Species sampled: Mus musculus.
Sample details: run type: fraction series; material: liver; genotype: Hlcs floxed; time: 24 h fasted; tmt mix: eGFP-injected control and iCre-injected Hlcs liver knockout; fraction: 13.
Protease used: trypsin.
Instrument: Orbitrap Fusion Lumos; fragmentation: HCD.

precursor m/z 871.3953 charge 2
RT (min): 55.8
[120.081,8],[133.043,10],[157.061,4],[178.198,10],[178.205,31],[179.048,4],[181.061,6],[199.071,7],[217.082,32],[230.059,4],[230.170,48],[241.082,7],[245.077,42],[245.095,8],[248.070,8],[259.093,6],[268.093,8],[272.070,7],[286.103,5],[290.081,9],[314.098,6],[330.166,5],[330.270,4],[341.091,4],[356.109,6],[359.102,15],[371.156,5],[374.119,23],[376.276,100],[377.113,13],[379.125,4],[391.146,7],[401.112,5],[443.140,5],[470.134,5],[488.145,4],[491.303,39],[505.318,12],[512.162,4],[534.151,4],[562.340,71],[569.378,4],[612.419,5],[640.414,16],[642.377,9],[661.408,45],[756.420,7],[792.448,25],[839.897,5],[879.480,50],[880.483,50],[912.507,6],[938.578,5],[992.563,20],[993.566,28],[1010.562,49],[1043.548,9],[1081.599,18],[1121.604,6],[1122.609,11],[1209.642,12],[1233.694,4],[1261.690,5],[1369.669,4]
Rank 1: DEEC[+57.0215]SELSMVADK[+229.1629]
Match confidence: 0.99
PTMs: carbamidomethylation on C4 and a TMT 6/10/11-plex tag on K13; Chemical formula: C67[13C]4H117N16[15N]O29S2; Mass error: +0.7 ppm; Bonds covered: 11 of 12; Order taken from the database: D1-E2
Labelled peaks: 376.276 y1 | 491.303 y2 | 562.340 y3 | 661.408 y4 | 792.448 y5 | 879.480 y6 | 992.563 y7 | 1121.604 y8 | 245.077 b2 | 374.119 b3 | 534.151 b4 | 356.109 b3-H2O | 217.082 a2 | 230.059 internal-C[+57.0215]S-H2O | 241.082 internal-EE-H2O | 248.070 internal-C[+57.0215]S | 259.093 internal-EE | 272.070 internal-EC[+57.0215]-H2O | 290.081 internal-EC[+57.0215] | 330.166 internal-SEL | 359.102 internal-EC[+57.0215]S-H2O | 377.113 internal-EC[+57.0215]S | 133.043 immonium C(cam) | 230.170 cleaved tag | 880.483 y6 M+1